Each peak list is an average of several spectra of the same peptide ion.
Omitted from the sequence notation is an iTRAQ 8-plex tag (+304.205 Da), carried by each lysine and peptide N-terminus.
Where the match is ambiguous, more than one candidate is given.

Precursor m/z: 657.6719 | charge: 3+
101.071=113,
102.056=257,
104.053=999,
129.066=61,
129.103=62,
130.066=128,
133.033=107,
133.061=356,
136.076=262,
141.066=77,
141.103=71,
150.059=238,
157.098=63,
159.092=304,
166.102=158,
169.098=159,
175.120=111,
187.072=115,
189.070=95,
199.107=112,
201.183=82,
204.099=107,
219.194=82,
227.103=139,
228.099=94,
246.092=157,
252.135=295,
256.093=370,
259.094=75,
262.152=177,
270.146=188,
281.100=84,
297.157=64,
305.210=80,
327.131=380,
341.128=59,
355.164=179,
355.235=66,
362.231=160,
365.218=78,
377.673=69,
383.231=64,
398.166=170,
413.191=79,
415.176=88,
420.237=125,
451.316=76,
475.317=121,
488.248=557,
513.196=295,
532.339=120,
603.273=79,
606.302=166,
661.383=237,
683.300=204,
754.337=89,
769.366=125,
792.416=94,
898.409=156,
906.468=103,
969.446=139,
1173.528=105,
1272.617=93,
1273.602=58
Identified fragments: 133.06 is y1; 204.10 is y2; 420.24 is b1; 606.30 is b3; 769.37 is b4; 898.41 is b5; 969.45 is b6; 1173.53 is b8; 1272.62 is b9; 187.07 is y2-NH3; 102.06 is immonium E; 136.08 is immonium Y; 305.21 is cleaved tag; 1273.60 is b9 13C
Possible sequences:
1) N(+0.98)GEYEAFGVPATILAN (very strong, 99%)
Modified residues: deamidation on N1
Theoretical neutral mass: 1969.9940 Da
Matched intensity: 21%
Bonds covered: 9 of 15
Protein match: Inducible ornithine decarboxylase (speF, P24169)
Location: 507-522
Order not fixed by the main ion series: G2-E3, F7-G8, P10-L14

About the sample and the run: Taxonomy: Escherichia coli. Dissociation method: HCD.